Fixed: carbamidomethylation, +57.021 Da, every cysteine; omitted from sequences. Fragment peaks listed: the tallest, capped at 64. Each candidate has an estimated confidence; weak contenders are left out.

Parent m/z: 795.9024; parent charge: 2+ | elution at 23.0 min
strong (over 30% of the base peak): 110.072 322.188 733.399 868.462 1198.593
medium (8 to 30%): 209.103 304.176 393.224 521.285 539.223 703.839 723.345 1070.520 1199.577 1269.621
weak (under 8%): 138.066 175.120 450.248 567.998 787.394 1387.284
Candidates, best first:
* ALHAGASDPGGPGAGLSR - highly likely, 90%
Mods: none
Chemical formula: C66H107N23O23
Precursor error: -0.5 ppm
Matched intensity: 85%
Cleavages seen: 7 of 17
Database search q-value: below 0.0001
From protein: DNA-directed DNA polymerase (Pden_2767, A1B5Q7)
Species: Paracoccus denitrificans
Measured neutral mass: 1589.790 Da
Residues the ladder does not order: A1-L2, S7-D8, P9-S17
Fragment matches:
110.07,H immonium
175.12,y1
209.10,int. HA
304.18,b3-18
322.19,b3
393.22,b4
450.25,b5
521.29,b6
703.84,y16^2+
723.35,b8
787.39,p-17^2+
868.46,y10
1070.52,y12
1198.59,y14
1269.62,y15

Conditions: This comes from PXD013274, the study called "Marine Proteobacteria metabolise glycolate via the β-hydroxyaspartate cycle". The biological source of the sample is Paracoccus denitrificans PD1222. The sample: strain: PD1222; material: cells; time: mid-exponential phase; extract: SDS lysate, tryptic peptides (SP3). Protease used: trypsin. Instrument: Q Exactive.